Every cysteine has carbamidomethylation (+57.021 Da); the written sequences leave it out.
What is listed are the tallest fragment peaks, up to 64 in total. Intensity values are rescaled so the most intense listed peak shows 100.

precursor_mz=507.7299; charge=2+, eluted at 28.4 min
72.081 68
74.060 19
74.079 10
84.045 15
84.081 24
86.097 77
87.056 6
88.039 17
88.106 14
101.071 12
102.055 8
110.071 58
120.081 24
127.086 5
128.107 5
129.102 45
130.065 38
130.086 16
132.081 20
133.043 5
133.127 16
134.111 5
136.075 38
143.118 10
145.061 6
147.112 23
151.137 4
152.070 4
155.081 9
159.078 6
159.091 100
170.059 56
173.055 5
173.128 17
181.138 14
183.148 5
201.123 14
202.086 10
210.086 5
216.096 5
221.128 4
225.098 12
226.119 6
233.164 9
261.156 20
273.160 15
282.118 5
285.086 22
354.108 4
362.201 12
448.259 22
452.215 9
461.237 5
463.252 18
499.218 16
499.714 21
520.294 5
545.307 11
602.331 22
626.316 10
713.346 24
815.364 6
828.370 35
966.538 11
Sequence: WDSYTTNK
Est. probability: 99%
Runners-up: none found
Modified residues: none | Formula: C45H63N11O16 | Calculated monoisotopic mass: 1013.4454 Da | Explained intensity: 37% | Measured neutral mass: 1013.445 Da
Fragment annotation:
74.060  imm. T
84.081  imm. K-NH3
87.056  imm. N
88.039  imm. D
129.102  y1-H2O+
130.086  y1-NH3+
136.075  imm. Y
147.112  y1+
159.091  imm. W
261.156  y2+
362.201  y3+
463.252  y4+
499.218  precursor-NH3++
626.316  y5+
713.346  y6+
828.370  y7+

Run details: Sampled organism(s): Homo sapiens. Recorded for this sample: strain: HCA2-hTert; material: primary fibroblasts; genotype: ATG5 knockout; treatment: heavy SILAC labeling (13C6 Arg, 13C6 Lys); time: 4 days of labeling; medium: SILAC MEM with 15% dialyzed FBS; setting: confluent quiescent culture; fraction: 3. Acquired with HCD fragmentation.